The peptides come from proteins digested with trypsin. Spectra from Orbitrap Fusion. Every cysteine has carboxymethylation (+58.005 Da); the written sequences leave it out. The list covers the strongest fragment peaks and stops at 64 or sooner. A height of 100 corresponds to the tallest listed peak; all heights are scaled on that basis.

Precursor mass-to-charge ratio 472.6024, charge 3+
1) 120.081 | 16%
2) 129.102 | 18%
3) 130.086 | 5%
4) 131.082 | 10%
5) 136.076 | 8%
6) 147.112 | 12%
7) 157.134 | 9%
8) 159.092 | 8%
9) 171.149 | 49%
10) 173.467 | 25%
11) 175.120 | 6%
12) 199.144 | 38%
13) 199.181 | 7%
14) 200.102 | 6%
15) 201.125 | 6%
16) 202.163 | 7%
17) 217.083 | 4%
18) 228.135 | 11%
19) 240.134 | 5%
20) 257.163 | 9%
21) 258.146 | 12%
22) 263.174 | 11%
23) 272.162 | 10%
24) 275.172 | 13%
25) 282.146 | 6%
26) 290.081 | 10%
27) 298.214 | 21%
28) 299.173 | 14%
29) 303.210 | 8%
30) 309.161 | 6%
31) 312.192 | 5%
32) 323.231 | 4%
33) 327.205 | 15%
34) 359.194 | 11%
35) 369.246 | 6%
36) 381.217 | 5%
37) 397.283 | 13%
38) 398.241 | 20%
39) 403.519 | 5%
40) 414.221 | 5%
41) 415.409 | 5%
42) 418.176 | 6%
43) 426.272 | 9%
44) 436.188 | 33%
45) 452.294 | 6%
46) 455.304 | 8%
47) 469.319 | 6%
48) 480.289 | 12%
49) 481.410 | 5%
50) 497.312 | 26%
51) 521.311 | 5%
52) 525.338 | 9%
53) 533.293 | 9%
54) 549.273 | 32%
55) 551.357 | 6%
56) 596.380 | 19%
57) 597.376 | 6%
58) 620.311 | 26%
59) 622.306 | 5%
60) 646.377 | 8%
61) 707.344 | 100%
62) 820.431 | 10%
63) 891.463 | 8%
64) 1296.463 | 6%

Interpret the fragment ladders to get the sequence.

Precursor at m/z 472.6024 and 3+, hence neutral mass 1414.785 Da.

Here is the y series, read from the C-terminus and starting from water plus a proton (19.018):
y1 147.112: +128.094 = K
y2 275.172: +128.060 = Q
y3 436.188: +161.016 = C(+58.01)
y4 549.273: +113.085 = L/I
y5 620.311: +71.038 = A
y6 707.344: +87.033 = S
y7 820.431: +113.087 = L/I
y8 891.463: +71.032 = A
From the final y ion to the full peptide (MH+): 524.33 = an unassigned stretch

From the N-terminus, the b series, with one proton (1.007) as its origin:
b2 199.144: +198.137 = maybe V + V
b3 298.214: +99.070 = V
b4 397.283: +99.069 = V
b5 525.338: +128.055 = Q
b6 596.380: +71.042 = A

So far the sequence reads [198.137]VVQALSALCQK, with masses in place of the unread parts. Each L may be isoleucine.

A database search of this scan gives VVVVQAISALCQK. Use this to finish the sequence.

198.137 Da is VV, whose residues add up to 198.137.
The peptide's calculated mass is 1414.785 Da.

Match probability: 99%
Annotated peaks:
129.10 y1-H2O
130.09 y1-NH3
147.11 y1
171.15 a2
199.14 b2
200.10 int QA
201.13 int IS
228.14 int VQ
257.16 y2-H2O
258.15 y2-NH3
272.16 int AIS
275.17 y2
290.08 int CQ
298.21 b3
299.17 int VQA
327.21 int VVQ
397.28 b4
398.24 int VVQA
418.18 y3-H2O
426.27 int VVVQ
436.19 y3
525.34 b5
549.27 y4
596.38 b6
620.31 y5
707.34 y6
820.43 y7
891.46 y8